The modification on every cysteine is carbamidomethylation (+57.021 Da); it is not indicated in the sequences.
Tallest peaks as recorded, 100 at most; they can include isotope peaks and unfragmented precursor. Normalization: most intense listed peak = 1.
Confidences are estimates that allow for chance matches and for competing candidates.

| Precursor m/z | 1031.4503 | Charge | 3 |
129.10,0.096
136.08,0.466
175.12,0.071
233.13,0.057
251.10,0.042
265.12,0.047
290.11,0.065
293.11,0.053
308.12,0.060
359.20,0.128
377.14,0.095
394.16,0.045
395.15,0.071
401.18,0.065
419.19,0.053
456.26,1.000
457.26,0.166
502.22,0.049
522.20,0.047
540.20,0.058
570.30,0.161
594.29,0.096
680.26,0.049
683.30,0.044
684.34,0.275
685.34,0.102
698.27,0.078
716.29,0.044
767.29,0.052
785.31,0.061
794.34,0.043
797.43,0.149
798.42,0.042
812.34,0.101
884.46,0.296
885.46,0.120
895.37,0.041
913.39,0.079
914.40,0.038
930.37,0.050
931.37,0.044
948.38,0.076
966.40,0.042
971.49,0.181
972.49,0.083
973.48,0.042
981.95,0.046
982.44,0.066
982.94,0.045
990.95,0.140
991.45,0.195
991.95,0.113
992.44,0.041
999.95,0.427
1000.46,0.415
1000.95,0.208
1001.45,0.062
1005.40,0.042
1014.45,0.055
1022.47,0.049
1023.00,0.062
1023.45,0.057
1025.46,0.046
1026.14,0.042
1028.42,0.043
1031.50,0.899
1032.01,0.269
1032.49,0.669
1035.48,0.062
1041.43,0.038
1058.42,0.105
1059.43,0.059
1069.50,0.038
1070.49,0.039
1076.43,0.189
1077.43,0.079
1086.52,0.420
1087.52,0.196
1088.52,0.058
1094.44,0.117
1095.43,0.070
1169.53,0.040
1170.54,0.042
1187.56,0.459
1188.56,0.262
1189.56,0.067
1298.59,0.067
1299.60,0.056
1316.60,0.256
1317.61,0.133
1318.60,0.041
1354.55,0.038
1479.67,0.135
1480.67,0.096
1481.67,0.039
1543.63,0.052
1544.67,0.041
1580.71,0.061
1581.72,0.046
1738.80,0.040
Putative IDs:
1. GSYSYGTSYGAPYGTTYETN[Deamidated]SSINNPPSR, firm, 99%
Chemical formula: C134H190N34O51
Calculated mass: 3091.3319 Da
Bonds covered: 19 of 28
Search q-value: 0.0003
Observed mass: 3091.329 Da
Order not fixed by the main ion series: G1-Y3, Y5-T7, S8-G10, P12-Y13, G14-T15, P27-S28
Ion assignments:
136.08	imm(Y)
175.12	y1
251.10	internal-SY
265.12	internal-TY
290.11	b3-H2O
293.11	internal-YE
308.12	b3
359.20	y3
377.14	b4-H2O
394.16	internal-TYE
395.15	b4
419.19	internal-PYGT
456.26	y4
457.26	y4 isotope
540.20	b5-H2O
570.30	y5
594.29	y11^2+
684.34	y6
685.34	y6 isotope
698.27	b7-H2O
716.29	b7
785.31	b8-H2O
797.43	y7
884.46	y8
885.46	y8 isotope
948.38	b9-H2O
971.49	y9
972.49	y9 isotope
990.95	y18-H2O^2+
991.45	y18-NH3^2+
991.95	y18-NH3^2+ isotope
992.44	y18-NH3^2+ 2nd isotope
999.95	y18^2+
1000.46	y18^2+ isotope
1000.95	y18^2+ 2nd isotope
1001.45	y18^2+ 3rd isotope
1005.40	b10-H2O
1035.48	y19^2+
1069.50	y10-NH3
1076.43	b11-H2O
1077.43	b11-H2O isotope
1086.52	y10
1087.52	y10 isotope
1088.52	y10 2nd isotope
1094.44	b11
1170.54	y11-NH3
1187.56	y11
1188.56	y11 isotope
1189.56	y11 2nd isotope
1298.59	y12-H2O
1299.60	y12-H2O isotope
1316.60	y12
1317.61	y12 isotope
1354.55	b13
1479.67	y13
1480.67	y13 isotope
1481.67	y13 2nd isotope
1580.71	y14
1581.72	y14 isotope
1738.80	y16

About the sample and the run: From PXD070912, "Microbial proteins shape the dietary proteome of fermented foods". Recorded for this sample: material: tempeh; extract: SDS lysate, S-Trap tryptic peptides. Protein digestion was performed with trypsin. Measured on Orbitrap Exploris 480 (HCD).